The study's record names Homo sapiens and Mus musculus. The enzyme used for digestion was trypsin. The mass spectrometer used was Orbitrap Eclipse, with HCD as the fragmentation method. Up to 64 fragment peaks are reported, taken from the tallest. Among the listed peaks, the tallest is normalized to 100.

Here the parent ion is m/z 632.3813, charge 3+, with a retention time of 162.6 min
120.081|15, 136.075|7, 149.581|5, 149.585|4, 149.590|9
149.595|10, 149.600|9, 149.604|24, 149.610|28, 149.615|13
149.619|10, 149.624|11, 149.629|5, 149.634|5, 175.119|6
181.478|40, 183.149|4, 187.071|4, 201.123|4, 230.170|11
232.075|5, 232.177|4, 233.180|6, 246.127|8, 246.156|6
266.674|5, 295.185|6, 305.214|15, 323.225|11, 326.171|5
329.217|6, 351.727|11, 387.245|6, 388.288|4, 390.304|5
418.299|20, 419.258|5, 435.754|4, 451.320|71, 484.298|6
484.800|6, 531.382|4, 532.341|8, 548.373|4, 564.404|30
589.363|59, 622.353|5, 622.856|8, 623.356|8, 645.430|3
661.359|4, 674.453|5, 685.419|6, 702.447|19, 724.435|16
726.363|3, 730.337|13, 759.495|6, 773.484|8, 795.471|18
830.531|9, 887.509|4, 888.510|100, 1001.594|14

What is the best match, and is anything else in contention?
(tmtpro)-LNGLADLVAC(cam)IK(tmtpro)
Match probability: 99%

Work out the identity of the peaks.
{"y1": 451.320, "y2": 564.404, "y3": 724.435, "y4": 795.471, "b1": 418.299, "b2": 532.341, "b3": 589.363, "b4": 702.447, "b5": 773.484, "b6": 888.510, "b7": 1001.594, "b4-NH3": 685.419, "a1": 390.304, "a4": 674.453, "internal AD": 187.071, "internal AC(cam)": 232.075, "cleaved tag": 305.214}

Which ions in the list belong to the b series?
b1, b2, b3, b4, b5, b6 and b7.

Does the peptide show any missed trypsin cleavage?
None present.

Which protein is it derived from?
Prolyl endopeptidase-like (Prepl, Q8C167, Mus musculus), residues 527 to 538.